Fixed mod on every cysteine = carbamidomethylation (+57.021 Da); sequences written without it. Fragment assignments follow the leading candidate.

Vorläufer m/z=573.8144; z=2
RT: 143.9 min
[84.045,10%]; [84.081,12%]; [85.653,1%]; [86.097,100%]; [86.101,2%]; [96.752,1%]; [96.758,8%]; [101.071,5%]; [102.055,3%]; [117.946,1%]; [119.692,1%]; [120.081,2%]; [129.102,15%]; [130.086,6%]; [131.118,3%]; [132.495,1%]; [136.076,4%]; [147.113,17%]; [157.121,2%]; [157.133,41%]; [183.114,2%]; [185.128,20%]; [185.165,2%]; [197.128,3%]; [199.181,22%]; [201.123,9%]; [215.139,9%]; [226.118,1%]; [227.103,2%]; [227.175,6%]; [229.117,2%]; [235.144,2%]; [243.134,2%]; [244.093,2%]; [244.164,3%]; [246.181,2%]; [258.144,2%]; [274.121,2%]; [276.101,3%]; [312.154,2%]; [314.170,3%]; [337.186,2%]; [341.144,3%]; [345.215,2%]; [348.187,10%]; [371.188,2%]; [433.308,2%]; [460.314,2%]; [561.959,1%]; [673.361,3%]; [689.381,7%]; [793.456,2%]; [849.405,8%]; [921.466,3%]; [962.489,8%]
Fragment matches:
147.113  y1 +K
246.181  y2 +V
460.314  y4 +TL
689.381  y6 +ND
849.405  y7 +C
962.489  y8 +L
185.128  b2 +AI
129.102  y1-H2O
130.086  y1-NH3
157.133  a2
197.128  internal TL-H2O
199.181  internal IL-CO
215.139  internal TL
227.175  internal IL
274.121  internal LC
84.081  immonium K-NH3
86.097  immonium L/I
Proposed peptide: AILCNDTLVK
Confidence: firm
Other possibilities: none found
Formula: C49H87N13O16S
Calculated monoisotopic mass: 1145.6114 Da
Share of listed intensity explained: 72%
Bonds covered: 6 of 9
Protein: PRKCA-binding protein (TRIADDRAFT_53974, B3RMJ9)
Position in protein: 134-143
Observed mass: 1145.614 Da
Stretches of unproven order: A1-I2, N5-D6, T7-L8

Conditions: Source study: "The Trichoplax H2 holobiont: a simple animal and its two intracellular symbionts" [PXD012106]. In terms of species, the sample is from Trichoplax sp. H2. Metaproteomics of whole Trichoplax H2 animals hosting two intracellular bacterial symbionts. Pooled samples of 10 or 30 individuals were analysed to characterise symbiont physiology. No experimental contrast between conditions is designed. Sample conditions: material: whole animals. The proteins were cleaved with trypsin. Fragmentation by HCD; spectra measured on Q Exactive.